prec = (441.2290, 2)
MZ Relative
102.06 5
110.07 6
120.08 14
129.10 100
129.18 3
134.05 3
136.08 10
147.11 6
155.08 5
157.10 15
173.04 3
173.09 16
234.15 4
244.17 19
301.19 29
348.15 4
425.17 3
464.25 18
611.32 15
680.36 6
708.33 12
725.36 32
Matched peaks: 147.11 -> y1 | 244.17 -> y2 | 301.19 -> y3 | 464.25 -> y4 | 611.32 -> y5 | 725.36 -> y6 | 157.10 -> b2 | 708.33 -> y6-NH3 | 129.10 -> a2 | 155.08 -> internal GP | 120.08 -> imm F | 136.08 -> imm Y
Top candidate: GVNFYGPK (99%)
Molecular formula: C42H60N10O11
Theoretical neutral mass: 880.4443 Da
Precursor mass error: -1.0 ppm
Cleavages seen: 6 of 7
Source protein: DDB1- and CUL4-associated factor 8 (DCAF8, Q5TAQ9)
Location: 439-446
Organism: Homo sapiens
Order taken from the database: G1-V2

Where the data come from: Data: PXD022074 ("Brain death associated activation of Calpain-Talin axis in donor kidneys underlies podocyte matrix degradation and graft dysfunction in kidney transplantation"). Sample origin: Homo sapiens. Sample conditions: run type: fraction series; material: kidney cortex biopsy, pooled; fraction: gel slice 10. The protease here was trypsin. MS/MS acquired on Q Exactive HF.